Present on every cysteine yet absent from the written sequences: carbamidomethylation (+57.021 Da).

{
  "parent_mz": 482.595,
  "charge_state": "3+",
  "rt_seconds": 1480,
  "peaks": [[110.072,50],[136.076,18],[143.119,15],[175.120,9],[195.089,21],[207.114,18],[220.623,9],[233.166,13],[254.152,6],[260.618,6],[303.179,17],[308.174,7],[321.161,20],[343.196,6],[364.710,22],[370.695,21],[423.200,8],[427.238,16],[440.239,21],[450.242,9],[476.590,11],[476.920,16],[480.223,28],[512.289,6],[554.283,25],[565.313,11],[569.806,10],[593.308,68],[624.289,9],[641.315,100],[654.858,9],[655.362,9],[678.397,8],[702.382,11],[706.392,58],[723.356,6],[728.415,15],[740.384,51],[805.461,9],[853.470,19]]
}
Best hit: HGLN[Deamidated]GILVSNHGAR
Certainty: almost certain, 99%
Mods: deamidation on N4; Theoretical neutral mass: 1444.7535 Da; Intensity explained: 83%; Backbone bonds with an ion: 12 of 13; Protein: 2-Hydroxyacid oxidase 1 (HAO1, Q9UJM8); Residues: 250-263; Neutral mass: 1444.763 Da; Order not shown by the fragments: G12-A13
Identified fragments: 110.072 = imm. H, 175.120 = y1, 195.089 = b2, 220.623 = y4^2+, 303.179 = y3, 308.174 = b3, 321.161 = y6^2+, 370.695 = y7^2+, 423.200 = b4, 427.238 = y8^2+, 440.239 = y4, 476.590 = parent-H2O^3+, 476.920 = parent-NH3^3+, 480.223 = b5, 512.289 = y10^2+, 554.283 = y5, 565.313 = a6, 569.806 = y11^2+, 593.308 = b6, 624.289 = y6-NH3, 641.315 = y6, 654.858 = y13^2+, 655.362 = y13^2+ isotope, 678.397 = a7, 706.392 = b7, 723.356 = y7-NH3, 740.384 = y7, 805.461 = b8, 853.470 = y8

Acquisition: The analysed material came from Homo sapiens. Conditions of this sample: clinical group: histologically normal; time: adult; material: liver; extract: basic reversed-phase peptide fractionation; method: basic reversed-phase fractionation, LTQ Orbitrap Velos; fraction: 09. The proteins underwent trypsin digestion. These are HCD spectra.